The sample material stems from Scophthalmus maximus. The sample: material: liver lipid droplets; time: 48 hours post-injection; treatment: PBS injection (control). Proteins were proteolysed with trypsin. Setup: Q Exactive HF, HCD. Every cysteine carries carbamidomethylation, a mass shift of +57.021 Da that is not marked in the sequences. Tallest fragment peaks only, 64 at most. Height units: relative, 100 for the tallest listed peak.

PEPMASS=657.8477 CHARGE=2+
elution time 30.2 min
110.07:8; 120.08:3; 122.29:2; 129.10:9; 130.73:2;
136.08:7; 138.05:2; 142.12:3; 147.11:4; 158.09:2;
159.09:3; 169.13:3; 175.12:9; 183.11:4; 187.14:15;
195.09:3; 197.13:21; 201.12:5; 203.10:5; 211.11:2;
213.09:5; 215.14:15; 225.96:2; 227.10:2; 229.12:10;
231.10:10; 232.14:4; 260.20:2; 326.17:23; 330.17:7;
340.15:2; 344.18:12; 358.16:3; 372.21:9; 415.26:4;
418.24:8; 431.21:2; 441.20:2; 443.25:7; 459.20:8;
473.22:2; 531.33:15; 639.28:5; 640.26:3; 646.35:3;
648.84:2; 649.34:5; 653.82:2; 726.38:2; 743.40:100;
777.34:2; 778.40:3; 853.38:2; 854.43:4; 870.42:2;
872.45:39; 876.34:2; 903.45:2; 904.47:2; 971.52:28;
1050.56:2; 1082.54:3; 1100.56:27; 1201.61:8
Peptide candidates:
#1 ITEVEPDISVGR (prob. 99%)
Molecular formula: C56H95N15O21 | Theoretical neutral mass: 1313.6827 Da | Explained intensity: 82% | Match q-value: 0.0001 | Protein's organism: Scophthalmus maximus | Precursor neutral mass: 1313.681 Da | Order taken from the database: S9-V10
Peak assignments:
ion	m/z
y1	175.12
y2	232.14
y4	418.24
y5	531.33
y6	646.35
y7	743.40
y7^2	372.21
y8	872.45
y9	971.52
y10	1100.56
y11	1201.61
b2	215.14
b3	344.18
b4	443.25
y1-NH3	158.09
y7-NH3	726.38
y8-H2O	854.43
y10-H2O	1082.54
b2-H2O	197.13
b3-H2O	326.17
a2	187.14
a4	415.26
prec-H2O^2	648.84
prec-NH3^2	649.34
int(IS-H2O)	183.11
int(IS)	201.12
int(TE-CO)	203.10
int(EV-H2O)	211.11
int(PD)	213.09
int(EP)	227.10
int(EV)	229.12
int(TE)	231.10
int(TEV)	330.17
int(EVE-H2O)	340.15
int(EVE)	358.16
int(VEPD)	441.20